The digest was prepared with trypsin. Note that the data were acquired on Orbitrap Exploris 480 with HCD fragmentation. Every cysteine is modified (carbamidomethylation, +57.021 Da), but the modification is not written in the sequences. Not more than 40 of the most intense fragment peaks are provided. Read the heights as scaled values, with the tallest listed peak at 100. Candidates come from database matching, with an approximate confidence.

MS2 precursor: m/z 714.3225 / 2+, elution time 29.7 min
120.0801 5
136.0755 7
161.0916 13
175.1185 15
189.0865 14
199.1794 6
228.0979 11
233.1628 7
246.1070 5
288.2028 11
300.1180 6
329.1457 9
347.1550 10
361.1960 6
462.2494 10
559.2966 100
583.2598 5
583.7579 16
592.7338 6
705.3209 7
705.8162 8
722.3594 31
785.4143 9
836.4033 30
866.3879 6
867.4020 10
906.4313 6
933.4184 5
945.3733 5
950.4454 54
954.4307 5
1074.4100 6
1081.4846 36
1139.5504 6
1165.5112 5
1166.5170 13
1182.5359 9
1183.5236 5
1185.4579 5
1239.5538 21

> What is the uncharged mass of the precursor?
The value is 1426.630 Da, the product of (m/z − 1.00728) and 2.

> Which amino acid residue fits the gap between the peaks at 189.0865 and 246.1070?
Difference 57.0205, in line with glycine (G) (residue mass 57.0215).

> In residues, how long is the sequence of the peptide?
12 residues.

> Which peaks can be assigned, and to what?
Imm-Y 136.0755 | a(2) 161.0916 | y(1) 175.1185 | b(2) 189.0865 | b(3)-H2O 228.0979 | b(3) 246.1070 | b(4)-H2O 329.1457 | b(4) 347.1550 | y(2) 361.1960 | y(3) 462.2494 | y(4) 559.2966 | y(9)-NH3²⁺ 583.2598 | precursor-H2O²⁺ 705.3209 | precursor-H2O²⁺ 13C 705.8162 | y(5) 722.3594 | y(6) 836.4033 | y(7)-NH3 933.4184 | y(7) 950.4454 | y(8) 1081.4846 | y(9)-NH3 1165.5112 | y(9) 1182.5359 | y(10) 1239.5538

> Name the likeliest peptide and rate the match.
TSGTMNNYPTWR (high)